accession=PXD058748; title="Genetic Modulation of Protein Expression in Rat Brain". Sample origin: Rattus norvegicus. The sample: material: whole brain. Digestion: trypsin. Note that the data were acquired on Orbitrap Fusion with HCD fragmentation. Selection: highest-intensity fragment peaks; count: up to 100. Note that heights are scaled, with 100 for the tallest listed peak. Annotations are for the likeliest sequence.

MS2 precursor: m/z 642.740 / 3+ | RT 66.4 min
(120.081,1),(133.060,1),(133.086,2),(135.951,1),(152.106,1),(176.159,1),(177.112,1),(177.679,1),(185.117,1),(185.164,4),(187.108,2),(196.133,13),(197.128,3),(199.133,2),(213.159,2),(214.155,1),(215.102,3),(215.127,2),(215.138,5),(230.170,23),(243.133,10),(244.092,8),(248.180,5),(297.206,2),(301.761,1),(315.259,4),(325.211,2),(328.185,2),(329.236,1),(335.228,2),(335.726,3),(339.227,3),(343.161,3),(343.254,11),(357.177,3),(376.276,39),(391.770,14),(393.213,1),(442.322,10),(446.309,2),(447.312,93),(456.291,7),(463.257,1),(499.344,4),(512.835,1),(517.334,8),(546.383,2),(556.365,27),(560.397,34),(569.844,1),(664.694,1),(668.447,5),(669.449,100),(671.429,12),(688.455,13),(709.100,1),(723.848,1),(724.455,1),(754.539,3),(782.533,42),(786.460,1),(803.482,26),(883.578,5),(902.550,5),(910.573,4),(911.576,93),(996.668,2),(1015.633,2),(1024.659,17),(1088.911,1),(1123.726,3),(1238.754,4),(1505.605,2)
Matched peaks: y1 at 376.276, y2 at 447.312, y3 at 560.397, y4 at 688.455, y5 at 803.482, y6 at 902.550, y7 at 1015.633, b1 at 343.254, b2 at 442.322, b3 at 499.344, b4 at 556.365, b5 at 669.449, b6 at 782.533, b7 at 911.576, b8 at 1024.659, b9 at 1123.726, b10 at 1238.754, y4-NH3 at 671.429, y5-NH3 at 786.460, a1 at 315.259, a6 at 754.539, a7 at 883.578, a8 at 996.668, internal-LV-CO at 185.164, internal-VD-CO at 187.108, internal-LV at 213.159, internal-VD at 215.102, internal-IE-CO at 215.138, internal-IE at 243.133, internal-DQ at 244.092, internal-LVD at 328.185, internal-VDQ at 343.161, internal-DQL at 357.177, tag ion at 230.170
Proposed peptide: (tmt)-IVGGLIELVDQLAK(tmt)
Reliability: 99%
Modifications: a TMT 6/10/11-plex tag on the N-terminus and a TMT 6/10/11-plex tag on K14
Calculated mass: 1925.1967 Da
Protein's organism: Rattus norvegicus
Residues whose order the peaks leave open: none